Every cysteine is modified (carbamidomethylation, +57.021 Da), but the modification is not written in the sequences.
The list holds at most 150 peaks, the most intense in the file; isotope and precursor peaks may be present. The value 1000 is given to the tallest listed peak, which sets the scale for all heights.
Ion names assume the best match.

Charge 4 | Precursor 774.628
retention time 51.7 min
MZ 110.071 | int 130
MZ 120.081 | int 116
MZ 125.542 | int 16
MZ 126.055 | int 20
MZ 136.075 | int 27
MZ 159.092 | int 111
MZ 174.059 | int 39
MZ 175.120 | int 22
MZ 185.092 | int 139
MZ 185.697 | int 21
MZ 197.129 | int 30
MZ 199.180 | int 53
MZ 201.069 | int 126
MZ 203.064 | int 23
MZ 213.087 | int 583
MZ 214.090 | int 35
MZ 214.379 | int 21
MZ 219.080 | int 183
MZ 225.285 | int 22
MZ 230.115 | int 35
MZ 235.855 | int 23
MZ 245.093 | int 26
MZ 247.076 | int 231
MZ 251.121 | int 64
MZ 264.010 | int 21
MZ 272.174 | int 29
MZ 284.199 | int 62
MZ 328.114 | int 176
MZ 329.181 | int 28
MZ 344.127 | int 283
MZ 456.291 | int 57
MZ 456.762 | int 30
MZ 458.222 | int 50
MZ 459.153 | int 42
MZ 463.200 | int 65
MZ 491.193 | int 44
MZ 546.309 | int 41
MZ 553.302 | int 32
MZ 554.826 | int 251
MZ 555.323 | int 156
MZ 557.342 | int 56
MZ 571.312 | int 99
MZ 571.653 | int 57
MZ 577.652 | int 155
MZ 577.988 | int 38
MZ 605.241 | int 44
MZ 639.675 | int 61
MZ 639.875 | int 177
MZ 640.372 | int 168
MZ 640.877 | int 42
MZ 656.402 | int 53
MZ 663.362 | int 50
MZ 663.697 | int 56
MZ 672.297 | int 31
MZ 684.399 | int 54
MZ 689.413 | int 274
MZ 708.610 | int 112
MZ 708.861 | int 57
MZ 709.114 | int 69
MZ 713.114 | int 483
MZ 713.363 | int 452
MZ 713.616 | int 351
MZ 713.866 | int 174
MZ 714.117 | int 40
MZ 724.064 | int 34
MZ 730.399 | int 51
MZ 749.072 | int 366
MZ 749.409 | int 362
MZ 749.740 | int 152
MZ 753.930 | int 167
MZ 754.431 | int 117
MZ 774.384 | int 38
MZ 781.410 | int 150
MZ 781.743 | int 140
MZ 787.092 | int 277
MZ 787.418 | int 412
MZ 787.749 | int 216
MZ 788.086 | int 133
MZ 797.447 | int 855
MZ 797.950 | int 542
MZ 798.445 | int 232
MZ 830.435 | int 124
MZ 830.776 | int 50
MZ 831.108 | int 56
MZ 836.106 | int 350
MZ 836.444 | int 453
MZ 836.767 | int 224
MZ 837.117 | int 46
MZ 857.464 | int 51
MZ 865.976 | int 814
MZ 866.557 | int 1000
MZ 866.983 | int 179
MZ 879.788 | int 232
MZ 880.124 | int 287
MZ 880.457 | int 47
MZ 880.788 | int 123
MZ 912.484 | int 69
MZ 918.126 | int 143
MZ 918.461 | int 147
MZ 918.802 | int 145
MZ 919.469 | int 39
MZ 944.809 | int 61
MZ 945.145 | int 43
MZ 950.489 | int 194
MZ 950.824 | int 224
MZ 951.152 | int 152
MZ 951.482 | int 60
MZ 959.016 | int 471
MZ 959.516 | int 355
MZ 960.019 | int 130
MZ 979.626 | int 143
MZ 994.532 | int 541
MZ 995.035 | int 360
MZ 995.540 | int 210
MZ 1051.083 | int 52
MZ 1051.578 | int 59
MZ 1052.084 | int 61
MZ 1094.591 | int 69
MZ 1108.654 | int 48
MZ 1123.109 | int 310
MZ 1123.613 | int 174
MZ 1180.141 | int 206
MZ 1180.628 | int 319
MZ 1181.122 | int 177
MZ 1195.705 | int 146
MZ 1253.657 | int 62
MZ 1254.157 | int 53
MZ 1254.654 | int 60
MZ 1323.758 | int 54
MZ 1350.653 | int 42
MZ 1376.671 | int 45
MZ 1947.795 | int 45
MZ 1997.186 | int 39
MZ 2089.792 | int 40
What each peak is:
- y(1), 175.120
- y(2), 272.174
- y(7)²⁺, 456.762
- y(9), 1108.654
- y(9)²⁺, 554.826
- y(11)²⁺, 639.875
- y(12)²⁺, 689.413
- y(13)²⁺, 753.930
- y(14)²⁺, 797.447
- y(15)²⁺, 865.976
- y(15)³⁺, 577.652
- y(16)²⁺, 959.016
- y(16)³⁺, 639.675
- y(17)²⁺, 994.532
- y(17)³⁺, 663.362
- y(18)²⁺, 1051.083
- y(19)²⁺, 1094.591
- y(20)²⁺, 1123.109
- y(20)³⁺, 749.072
- y(21)²⁺, 1180.141
- y(21)³⁺, 787.092
- y(22)²⁺, 1253.657
- y(22)³⁺, 836.106
- y(23)³⁺, 879.788
- y(24)²⁺, 1376.671
- y(24)³⁺, 918.126
- y(25)³⁺, 950.489
- y(25)⁴⁺, 713.114
- b(2), 247.076
- b(3), 344.127
- b(4), 459.153
- y(9)-NH3²⁺, 546.309
- y(15)-NH3²⁺, 857.464
- a(2), 219.080
- int(DP-CO), 185.092
- int(PV), 197.129
- int(DP), 213.087
- int(DPD), 328.114
- int(GSIA), 329.181
- int(PDMF), 491.193
- int(PDMFN), 605.241
- imm. H, 110.071
- imm. F, 120.081
- imm. Y, 136.075
- imm. W, 159.092
- int(DP) 13C, 214.090
- y(9)²⁺ 13C, 555.323
- y(15)³⁺ 13C, 577.988
- y(11)²⁺ 13C, 640.372
- y(11)²⁺ 13C2, 640.877
- y(17)³⁺ 13C, 663.697
- y(25)⁴⁺ 13C, 713.363
- y(25)⁴⁺ 13C2, 713.616
- y(25)⁴⁺ 13C3, 713.866
- y(20)³⁺ 13C, 749.409
- y(20)³⁺ 13C2, 749.740
- y(13)²⁺ 13C, 754.431
- y(14)²⁺ 13C, 797.950
- y(14)²⁺ 13C2, 798.445
- y(22)³⁺ 13C, 836.444
- y(23)³⁺ 13C, 880.124
- y(23)³⁺ 13C2, 880.457
- y(23)³⁺ 13C3, 880.788
- y(24)³⁺ 13C, 918.461
- y(24)³⁺ 13C2, 918.802
- y(25)³⁺ 13C, 950.824
- y(25)³⁺ 13C2, 951.152
- y(25)³⁺ 13C3, 951.482
- y(16)²⁺ 13C, 959.516
- y(16)²⁺ 13C2, 960.019
- y(17)²⁺ 13C, 995.035
- y(17)²⁺ 13C2, 995.540
- y(18)²⁺ 13C, 1051.578
- y(18)²⁺ 13C2, 1052.084
- y(20)²⁺ 13C, 1123.613
- y(22)²⁺ 13C, 1254.157
- y(22)²⁺ 13C2, 1254.654
Putative peptide: MDPDMFNGSIAWHSEVGLPVYAHIRPR
Confidence: confident, 99%
Mods: none; Chemical formula: C139H207N39O38S2; Theoretical neutral mass: 3094.4906 Da; Intensity explained: 73%; Protein match: DDB1- and CUL4-associated factor 12-like protein 2 (DCAF12L2, Q5VW00); Location: 222-248; Organism: Homo sapiens; Measured neutral mass: 3094.483 Da; Residues whose order the peaks leave open: M1-D2, G17-L18, P19-V20, Y21-R25

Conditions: Organism(s): Homo sapiens. Digestion was done with trypsin. MS/MS fragmentation: HCD.